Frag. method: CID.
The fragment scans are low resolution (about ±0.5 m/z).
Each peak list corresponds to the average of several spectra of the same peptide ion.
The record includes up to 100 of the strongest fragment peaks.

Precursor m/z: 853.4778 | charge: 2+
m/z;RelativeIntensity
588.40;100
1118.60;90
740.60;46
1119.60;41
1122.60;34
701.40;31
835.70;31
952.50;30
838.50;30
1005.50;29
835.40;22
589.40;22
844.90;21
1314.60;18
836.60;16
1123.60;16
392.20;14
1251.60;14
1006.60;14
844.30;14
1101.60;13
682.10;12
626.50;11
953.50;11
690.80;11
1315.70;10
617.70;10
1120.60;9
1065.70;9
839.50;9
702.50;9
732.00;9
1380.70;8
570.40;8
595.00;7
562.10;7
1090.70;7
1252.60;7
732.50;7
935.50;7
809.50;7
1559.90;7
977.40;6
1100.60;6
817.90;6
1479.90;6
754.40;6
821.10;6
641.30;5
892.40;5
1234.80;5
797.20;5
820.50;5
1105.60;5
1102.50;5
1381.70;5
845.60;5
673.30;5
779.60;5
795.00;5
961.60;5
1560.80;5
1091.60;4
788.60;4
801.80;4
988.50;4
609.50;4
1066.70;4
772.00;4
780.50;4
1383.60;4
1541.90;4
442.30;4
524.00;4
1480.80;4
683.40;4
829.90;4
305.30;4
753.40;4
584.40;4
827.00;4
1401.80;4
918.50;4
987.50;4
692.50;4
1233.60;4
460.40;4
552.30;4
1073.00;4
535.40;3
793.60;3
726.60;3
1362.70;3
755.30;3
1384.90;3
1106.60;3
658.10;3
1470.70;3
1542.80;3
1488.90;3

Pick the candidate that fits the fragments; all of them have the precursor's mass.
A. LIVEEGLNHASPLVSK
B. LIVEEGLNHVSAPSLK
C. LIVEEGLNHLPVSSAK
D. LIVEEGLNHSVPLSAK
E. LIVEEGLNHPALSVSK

LIVEEGLNHLPVSSAK, choice C. Matched fragment ions of the b and y series: 19 for A, 19 for B, 27 for C, 22 for D and 20 for E.

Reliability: 0.99
Assigned peaks:
ion	m/z
y3	305.30
y4	392.20
y6	588.40
y7	701.40
y8	838.50
y9	952.50
y10	1065.70
y11	1122.60
y12	1251.60
y12²⁺	626.50
y13	1380.70
y13²⁺	690.80
y14	1479.90
y14²⁺	740.60
b5	584.40
b6	641.30
b7	754.40
b9	1005.50
b10	1118.60
b12	1314.60
b13	1401.80
b14	1488.90
b15	1559.90
y6-H2O	570.40
y7-H2O	683.40
y8-H2O	820.50
y9-NH3	935.50
y11-NH3	1105.60
y12-H2O	1233.60
y13-H2O	1362.70
b9-H2O	987.50
b9-NH3	988.50
b10-H2O	1100.60
b10-NH3	1101.60
b14-H2O	1470.70
b15-H2O	1541.90
precursor-H2O²⁺	844.30
y6 isotope	589.40
y7 isotope	702.50
b7 isotope	755.30
y8 isotope	839.50
y9 isotope	953.50
b9 isotope	1006.60
y10 isotope	1066.70
b10-NH3 isotope	1102.50
y11-NH3 isotope	1106.60
b10 isotope	1119.60
y11 isotope	1123.60
y12 isotope	1252.60
b12 isotope	1315.70
y13 isotope	1381.70
y14 isotope	1480.80
b15 isotope	1560.80